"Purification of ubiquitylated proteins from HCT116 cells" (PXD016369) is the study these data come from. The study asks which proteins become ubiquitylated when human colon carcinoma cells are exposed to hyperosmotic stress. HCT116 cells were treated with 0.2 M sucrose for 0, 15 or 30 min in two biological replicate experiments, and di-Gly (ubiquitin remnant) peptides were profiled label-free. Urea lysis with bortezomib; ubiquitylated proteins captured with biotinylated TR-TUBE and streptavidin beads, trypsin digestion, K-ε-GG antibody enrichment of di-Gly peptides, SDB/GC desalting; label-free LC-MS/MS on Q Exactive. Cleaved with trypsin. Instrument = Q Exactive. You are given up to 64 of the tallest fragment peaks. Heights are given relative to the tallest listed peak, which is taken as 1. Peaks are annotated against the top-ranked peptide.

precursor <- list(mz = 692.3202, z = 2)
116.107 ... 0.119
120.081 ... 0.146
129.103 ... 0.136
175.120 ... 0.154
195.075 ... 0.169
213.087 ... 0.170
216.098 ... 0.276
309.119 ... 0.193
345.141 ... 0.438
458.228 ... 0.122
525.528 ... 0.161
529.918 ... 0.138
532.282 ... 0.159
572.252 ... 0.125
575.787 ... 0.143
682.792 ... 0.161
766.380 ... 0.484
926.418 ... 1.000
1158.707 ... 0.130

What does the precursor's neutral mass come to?
Neutral mass: 1382.626 Da; formula: (m/z − 1.00728) × 2.

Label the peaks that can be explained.
y1 175.120
y3 532.282
y5 766.380
y6 926.418
b3 345.141
b4 458.228
b2-H2O 213.087
int(TN) 216.098
imm. F 120.081

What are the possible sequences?
[+42.0106]-STNIC[+57.0215]SFK[+114.0429]DR
Probability correct: 99%
Other candidates: none in contention

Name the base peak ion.
It is y6 at m/z 926.418: the last 6 residues (CSFKDR), charge 1+.

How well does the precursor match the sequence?
The error is +0.7 ppm, given a calculated m/z of 692.3197.

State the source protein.
Protein FAM72A (FAM72A, Q5TYM5), residues 2 to 11; the same sequence is also encoded elsewhere (other genes: 3).